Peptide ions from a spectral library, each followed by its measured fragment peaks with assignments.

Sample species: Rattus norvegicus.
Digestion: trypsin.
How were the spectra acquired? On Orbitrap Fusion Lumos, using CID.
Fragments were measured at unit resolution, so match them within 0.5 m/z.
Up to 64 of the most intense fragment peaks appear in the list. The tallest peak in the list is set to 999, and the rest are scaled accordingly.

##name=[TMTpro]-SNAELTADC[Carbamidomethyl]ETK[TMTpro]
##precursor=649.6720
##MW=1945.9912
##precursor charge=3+
|| peak || 质荷比 || 相对强度 || 归属 ||
|| 1 || 323.30 || 67 ||  ||
|| 2 || 410.38 || 73 ||  ||
|| 3 || 412.36 || 125 ||  ||
|| 4 || 421.38 || 101 || y(4)(2+) ||
|| 5 || 451.43 || 999 || y(1) ||
|| 6 || 452.35 || 158 || y(1) iso1 ||
|| 7 || 460.90 || 271 || b(6)(2+) ||
|| 8 || 469.82 || 75 ||  ||
|| 9 || 487.28 || 378 || b(7)-H2O(2+) ||
|| 10 || 487.91 || 159 ||  ||
|| 11 || 496.41 || 119 || b(7)(2+) ||
|| 12 || 514.42 || 63 || y(6)(2+) ||
|| 13 || 545.02 || 69 ||  ||
|| 14 || 552.42 || 654 || y(2) ||
|| 15 || 553.54 || 222 || y(2) iso1 ||
|| 16 || 554.36 || 73 ||  ||
|| 17 || 555.96 || 72 ||  ||
|| 18 || 563.02 || 71 ||  ||
|| 19 || 564.58 || 84 ||  ||
|| 20 || 577.22 || 118 || b(3) ||
|| 21 || 588.41 || 67 ||  ||
|| 22 || 605.16 || 61 ||  ||
|| 23 || 612.40 || 61 || y(8)-H2O(2+) ||
|| 24 || 613.44 || 65 ||  ||
|| 25 || 614.51 || 134 ||  ||
|| 26 || 617.63 || 482 ||  ||
|| 27 || 618.72 || 72 ||  ||
|| 28 || 624.94 || 73 || b(9)-H2O(2+) ||
|| 29 || 627.40 || 103 ||  ||
|| 30 || 628.02 || 86 ||  ||
|| 31 || 628.66 || 73 ||  ||
|| 32 || 629.42 || 66 ||  ||
|| 33 || 631.34 || 184 ||  ||
|| 34 || 631.97 || 314 ||  ||
|| 35 || 633.55 || 194 ||  ||
|| 36 || 634.51 || 106 ||  ||
|| 37 || 637.76 || 773 ||  ||
|| 38 || 638.62 || 149 ||  ||
|| 39 || 640.68 || 300 ||  ||
|| 40 || 641.40 || 67 ||  ||
|| 41 || 643.68 || 79 ||  ||
|| 42 || 663.45 || 65 || y(3)-H2O ||
|| 43 || 681.45 || 188 || y(3) ||
|| 44 || 698.56 || 106 || b(10)(2+) ||
|| 45 || 706.39 || 193 || b(4) ||
|| 46 || 739.75 || 77 ||  ||
|| 47 || 740.48 || 85 ||  ||
|| 48 || 748.84 || 469 || b(11)(2+) ||
|| 49 || 749.47 || 283 ||  ||
|| 50 || 819.45 || 355 || b(5) ||
|| 51 || 820.44 || 86 || b(5) iso1 ||
|| 52 || 823.50 || 66 || y(4)-H2O ||
|| 53 || 841.48 || 95 || y(4) ||
|| 54 || 894.20 || 107 ||  ||
|| 55 || 895.26 || 96 ||  ||
|| 56 || 896.28 || 67 ||  ||
|| 57 || 920.53 || 220 || b(6) ||
|| 58 || 921.50 || 58 || b(6) iso1 ||
|| 59 || 938.53 || 100 || y(5)-H2O ||
|| 60 || 956.47 || 118 || y(5) ||
|| 61 || 991.55 || 166 || b(7) ||
|| 62 || 992.58 || 64 || b(7) iso1 ||
|| 63 || 1106.59 || 174 || b(8) ||
|| 64 || 1107.60 || 74 || b(8) iso1 ||
Posterior probability: 0.99

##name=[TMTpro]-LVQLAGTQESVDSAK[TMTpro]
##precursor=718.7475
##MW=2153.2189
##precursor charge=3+
|| peak || 质荷比 || 相对强度 || 归属 ||
|| 1 || 415.47 || 32 ||  ||
|| 2 || 418.30 || 31 || b(1) ||
|| 3 || 450.30 || 48 ||  ||
|| 4 || 451.36 || 932 || y(1) ||
|| 5 || 452.34 || 121 || y(1) iso1 ||
|| 6 || 485.29 || 30 ||  ||
|| 7 || 494.58 || 44 ||  ||
|| 8 || 517.49 || 52 || b(2) ||
|| 9 || 522.40 || 281 || y(2) ||
|| 10 || 523.37 || 39 || y(2) iso1 ||
|| 11 || 549.59 || 63 ||  ||
|| 12 || 558.48 || 38 ||  ||
|| 13 || 584.31 || 31 || y(8)(2+) ||
|| 14 || 609.46 || 184 || y(3) ||
|| 15 || 610.40 || 34 || y(3) iso1 ||
|| 16 || 614.09 || 66 ||  ||
|| 17 || 618.96 || 29 ||  ||
|| 18 || 623.03 || 410 || b(9)(2+) ||
|| 19 || 643.12 || 44 ||  ||
|| 20 || 645.40 || 52 || b(3) ||
|| 21 || 646.51 || 29 || b(3) iso1 ||
|| 22 || 653.12 || 31 ||  ||
|| 23 || 657.38 || 171 || b(10)-H2O(2+) ||
|| 24 || 657.99 || 116 ||  ||
|| 25 || 666.56 || 117 || b(10)(2+) ||
|| 26 || 677.46 || 186 ||  ||
|| 27 || 678.45 || 31 ||  ||
|| 28 || 681.16 || 39 ||  ||
|| 29 || 687.57 || 38 ||  ||
|| 30 || 697.38 || 39 ||  ||
|| 31 || 698.06 || 40 ||  ||
|| 32 || 698.93 || 60 || y(11)(2+) ||
|| 33 || 701.19 || 32 ||  ||
|| 34 || 706.83 || 812 || b(11)-H2O(2+) ||
|| 35 || 707.47 || 338 ||  ||
|| 36 || 708.35 || 35 ||  ||
|| 37 || 709.80 || 43 ||  ||
|| 38 || 710.42 || 34 ||  ||
|| 39 || 724.44 || 70 || y(4) ||
|| 40 || 739.59 || 191 ||  ||
|| 41 || 742.95 || 46 ||  ||
|| 42 || 747.52 || 48 ||  ||
|| 43 || 758.52 || 82 || b(4) ||
|| 44 || 761.30 || 29 ||  ||
|| 45 || 764.61 || 78 ||  ||
|| 46 || 773.41 || 103 || b(12)(2+) ||
|| 47 || 774.09 || 64 ||  ||
|| 48 || 785.99 || 90 ||  ||
|| 49 || 808.13 || 173 || b(13)-H2O(2+) ||
|| 50 || 817.12 || 480 || b(13)(2+) ||
|| 51 || 818.05 || 45 ||  ||
|| 52 || 823.53 || 45 || y(5) ||
|| 53 || 829.56 || 206 || b(5) ||
|| 54 || 830.58 || 48 || b(5) iso1 ||
|| 55 || 834.60 || 50 ||  ||
|| 56 || 843.75 || 999 || b(14)-H2O(2+) ||
|| 57 || 852.58 || 119 || b(14)(2+) ||
|| 58 || 886.58 || 42 || b(6) ||
|| 59 || 892.55 || 33 || y(6)-H2O ||
|| 60 || 910.57 || 79 || y(6) ||
|| 61 || 987.65 || 61 || b(7) ||
|| 62 || 988.64 || 29 || b(7) iso1 ||
|| 63 || 1039.57 || 37 || y(7) ||
|| 64 || 1115.73 || 43 || b(8) ||
Posterior probability: 0.99

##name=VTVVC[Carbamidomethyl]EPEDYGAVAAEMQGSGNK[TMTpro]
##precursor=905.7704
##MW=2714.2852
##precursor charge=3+
|| peak || 质荷比 || 相对强度 || 归属 ||
|| 1 || 388.33 || 48 ||  ||
|| 2 || 451.32 || 87 || y(1) ||
|| 3 || 452.33 || 59 ||  ||
|| 4 || 560.28 || 38 ||  ||
|| 5 || 565.36 || 88 || y(2) ||
|| 6 || 605.38 || 43 || y(3)-NH3 ||
|| 7 || 606.43 || 58 ||  ||
|| 8 || 622.46 || 155 || y(3) ||
|| 9 || 623.37 || 88 ||  ||
|| 10 || 649.14 || 57 ||  ||
|| 11 || 670.40 || 135 || b(6)-H2O ||
|| 12 || 677.46 || 93 ||  ||
|| 13 || 688.32 || 84 || b(6) ||
|| 14 || 709.46 || 99 || y(4) ||
|| 15 || 710.54 || 76 ||  ||
|| 16 || 722.44 || 35 ||  ||
|| 17 || 741.39 || 137 ||  ||
|| 18 || 746.27 || 128 || b(14)(2+) ||
|| 19 || 748.46 || 41 || y(5)-H2O ||
|| 20 || 749.43 || 57 || y(5)-NH3 ||
|| 21 || 750.45 || 30 || y(5)-NH3 iso1 ||
|| 22 || 762.60 || 67 || y(13)(2+) ||
|| 23 || 766.46 || 250 || y(5) ||
|| 24 || 767.50 || 84 || y(5) iso1 ||
|| 25 || 781.67 || 85 || b(15)(2+) ||
|| 26 || 833.09 || 37 ||  ||
|| 27 || 842.51 || 999 ||  ||
|| 28 || 843.36 || 59 ||  ||
|| 29 || 845.77 || 36 ||  ||
|| 30 || 846.53 || 49 ||  ||
|| 31 || 872.11 || 62 ||  ||
|| 32 || 877.45 || 39 || y(6)-NH3 ||
|| 33 || 884.78 || 33 ||  ||
|| 34 || 888.53 || 63 ||  ||
|| 35 || 892.69 || 38 ||  ||
|| 36 || 894.38 || 135 || y(6) ||
|| 37 || 895.47 || 35 || y(6) iso1 ||
|| 38 || 897.01 || 41 ||  ||
|| 39 || 960.98 || 114 ||  ||
|| 40 || 1000.18 || 78 ||  ||
|| 41 || 1003.75 || 50 ||  ||
|| 42 || 1004.60 || 166 ||  ||
|| 43 || 1005.68 || 108 ||  ||
|| 44 || 1006.45 || 44 ||  ||
|| 45 || 1007.30 || 39 ||  ||
|| 46 || 1014.85 || 100 || y(17)(2+) ||
|| 47 || 1015.82 || 77 ||  ||
|| 48 || 1025.56 || 47 || y(7) ||
|| 49 || 1038.08 || 39 ||  ||
|| 50 || 1038.94 || 35 ||  ||
|| 51 || 1047.96 || 39 ||  ||
|| 52 || 1070.53 || 60 ||  ||
|| 53 || 1079.30 || 36 ||  ||
|| 54 || 1150.34 || 103 ||  ||
|| 55 || 1151.16 || 67 ||  ||
|| 56 || 1159.33 || 59 ||  ||
|| 57 || 1192.54 || 54 || b(10) ||
|| 58 || 1193.52 || 39 || b(10) iso1 ||
|| 59 || 1209.36 || 30 ||  ||
|| 60 || 1320.58 || 33 || b(12) ||
|| 61 || 1321.66 || 40 ||  ||
|| 62 || 1419.71 || 92 || b(13) ||
|| 63 || 1420.70 || 78 || b(13) iso1 ||
|| 64 || 1490.69 || 32 || b(14) ||
Posterior probability: 0.99